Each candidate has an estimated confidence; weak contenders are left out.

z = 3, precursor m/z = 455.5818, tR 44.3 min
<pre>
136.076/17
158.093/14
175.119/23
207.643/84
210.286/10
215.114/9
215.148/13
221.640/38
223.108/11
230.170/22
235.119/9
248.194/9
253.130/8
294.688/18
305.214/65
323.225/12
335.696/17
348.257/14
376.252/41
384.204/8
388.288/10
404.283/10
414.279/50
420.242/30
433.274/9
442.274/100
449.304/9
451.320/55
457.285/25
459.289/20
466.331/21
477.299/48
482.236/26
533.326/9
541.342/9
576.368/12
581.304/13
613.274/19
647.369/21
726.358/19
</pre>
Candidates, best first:
#1 (+304.21)-N(+0.98)LNHVSYGR: 99%
Calculated mass: 1363.7169 Da; Error: +4.9 ppm; Cleavages seen: 6 of 8; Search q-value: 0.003; Species: Rattus norvegicus; Residues the ladder does not order: S6-G8
Peak labels:
<pre>
136.076/17 imm(Y)
158.093/14 y1-NH3
175.119/23 y1
207.643/84 unknown
210.286/10 unknown
215.114/9 y2-NH3
215.148/13 unknown
221.640/38 unknown
223.108/11 unknown
230.170/22 unknown
235.119/9 unknown
248.194/9 unknown
253.130/8 unknown
294.688/18 unknown
305.214/65 intact tag
323.225/12 unknown
335.696/17 unknown
348.257/14 unknown
376.252/41 unknown
384.204/8 b4-NH3 2+
388.288/10 unknown
404.283/10 unknown
414.279/50 unknown
420.242/30 b1
433.274/9 unknown
442.274/100 unknown
449.304/9 unknown
451.320/55 unknown
457.285/25 unknown
459.289/20 unknown
466.331/21 unknown
477.299/48 unknown
482.236/26 y4
533.326/9 b2
541.342/9 unknown
576.368/12 unknown
581.304/13 y5
613.274/19 unknown
647.369/21 b3
726.358/19 unknown
</pre>

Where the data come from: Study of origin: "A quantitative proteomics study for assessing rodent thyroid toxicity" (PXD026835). Origin (species): Rattus norvegicus. Conditions of this sample: strain: Wistar (RjHan:WI), male; material: liver; fraction: 1. Protease: trypsin. Acquisition details: instrument Q Exactive HF, fragmentation HCD.